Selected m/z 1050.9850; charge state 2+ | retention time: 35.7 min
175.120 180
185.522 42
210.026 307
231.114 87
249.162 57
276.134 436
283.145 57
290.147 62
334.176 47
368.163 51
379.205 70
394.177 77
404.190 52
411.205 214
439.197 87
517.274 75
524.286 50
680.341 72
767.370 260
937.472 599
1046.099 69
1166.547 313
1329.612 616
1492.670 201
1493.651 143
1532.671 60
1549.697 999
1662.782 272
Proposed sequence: AGFYLGYYNDGLSYLNDR
Certainty: confident, 99%
Calculated monoisotopic mass: 2099.9589 Da
Bonds covered: 13 of 17
Observed mass: 2099.955 Da
What each peak is: {"y1": 175.120, "b3": 276.134, "y2": 290.147, "internal-YLG": 334.176, "internal-GFY": 368.163, "y3": 404.190, "a4": 411.205, "b4": 439.197, "y4": 517.274, "y5": 680.341, "y6": 767.370, "y8": 937.472, "y10": 1166.547, "y11": 1329.612, "y12": 1492.670, "y13-17": 1532.671, "y13": 1549.697, "y14": 1662.782}

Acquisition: The enzyme used for digestion was trypsin. Fragmentation: HCD; instrument: Q Exactive HF.